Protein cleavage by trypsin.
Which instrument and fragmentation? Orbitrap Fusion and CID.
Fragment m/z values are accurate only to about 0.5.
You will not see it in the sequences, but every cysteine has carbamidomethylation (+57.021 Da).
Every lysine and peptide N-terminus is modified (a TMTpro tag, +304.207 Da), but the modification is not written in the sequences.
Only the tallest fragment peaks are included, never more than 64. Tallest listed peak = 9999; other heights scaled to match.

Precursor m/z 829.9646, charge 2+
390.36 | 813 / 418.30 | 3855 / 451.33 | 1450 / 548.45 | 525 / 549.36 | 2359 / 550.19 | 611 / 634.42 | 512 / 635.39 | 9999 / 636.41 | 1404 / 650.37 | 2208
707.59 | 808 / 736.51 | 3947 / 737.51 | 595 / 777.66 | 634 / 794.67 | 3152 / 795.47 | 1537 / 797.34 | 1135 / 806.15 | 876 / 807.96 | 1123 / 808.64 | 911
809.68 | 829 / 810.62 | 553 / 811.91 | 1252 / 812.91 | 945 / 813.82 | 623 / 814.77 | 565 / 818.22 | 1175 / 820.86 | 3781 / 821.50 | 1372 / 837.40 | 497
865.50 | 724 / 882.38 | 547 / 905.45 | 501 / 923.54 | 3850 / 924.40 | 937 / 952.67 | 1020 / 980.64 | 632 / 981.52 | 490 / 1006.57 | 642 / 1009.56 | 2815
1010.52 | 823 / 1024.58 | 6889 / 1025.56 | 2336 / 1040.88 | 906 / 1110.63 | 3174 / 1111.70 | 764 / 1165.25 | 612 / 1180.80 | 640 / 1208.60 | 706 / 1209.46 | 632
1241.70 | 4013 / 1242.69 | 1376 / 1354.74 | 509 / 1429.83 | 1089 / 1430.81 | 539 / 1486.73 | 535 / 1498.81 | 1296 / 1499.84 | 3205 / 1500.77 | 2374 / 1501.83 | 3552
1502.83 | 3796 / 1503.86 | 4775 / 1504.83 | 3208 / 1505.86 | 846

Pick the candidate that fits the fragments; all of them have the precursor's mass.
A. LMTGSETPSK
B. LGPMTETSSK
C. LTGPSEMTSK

A fits best.

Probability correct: 0.99
Identified fragments: y1 at 451.33, y3 at 635.39, y4 at 736.51, y5 at 865.50, y6 at 952.67, y7 at 1009.56, y8 at 1110.63, y9 at 1241.70, b1 at 418.30, b2 at 549.36, b3 at 650.37, b4 at 707.59, b6 at 923.54, b7 at 1024.58, b9 at 1208.60, b6-H2O at 905.45, b7-H2O at 1006.57, a1 at 390.36, precursor-H2O^2 at 820.86, b2 iso1 at 550.19, y3 iso1 at 636.41, y4 iso1 at 737.51, b6 iso1 at 924.40, y7 iso1 at 1010.52, b7 iso1 at 1025.56, y8 iso1 at 1111.70, b9 iso1 at 1209.46, y9 iso1 at 1242.69